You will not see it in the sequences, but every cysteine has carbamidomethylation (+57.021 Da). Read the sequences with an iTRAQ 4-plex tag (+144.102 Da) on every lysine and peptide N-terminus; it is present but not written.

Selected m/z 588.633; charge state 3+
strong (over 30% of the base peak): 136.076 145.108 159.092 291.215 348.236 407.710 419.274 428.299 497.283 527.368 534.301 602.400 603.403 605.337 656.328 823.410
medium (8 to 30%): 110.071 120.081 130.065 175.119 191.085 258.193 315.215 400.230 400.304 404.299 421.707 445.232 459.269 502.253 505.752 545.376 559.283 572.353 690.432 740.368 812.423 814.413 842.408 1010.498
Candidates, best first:
* HYGPGWVSMAN(deam)AGK | confident, 99%
Mods: deamidation on N11
Calculated monoisotopic mass: 1762.8705 Da
Share of listed intensity explained: 49%
Bond coverage: 10 of 13
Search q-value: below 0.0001
Protein's organism: Mus musculus
Neutral mass: 1762.877 Da
Labelled peaks: 110.071 = immonium H, 136.076 = immonium Y, 145.108 = tag ion, 159.092 = immonium W, 291.215 = y1, 348.236 = y2, 419.274 = y3, 421.707 = b6^2+, 445.232 = b2, 502.253 = b3, 505.752 = b8-H2O^2+, 534.301 = y4, 605.337 = y5, 656.328 = b5, 814.413 = a6, 823.410 = y7, 842.408 = b6, 1010.498 = b8-H2O

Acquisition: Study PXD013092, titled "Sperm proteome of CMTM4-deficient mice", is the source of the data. Sample: Mus musculus. Recorded for this sample: material: sperm; itraq mix: Cmtm4 knockout and wild type. The proteins had been digested by trypsin. Instrument of acquisition: Q Exactive.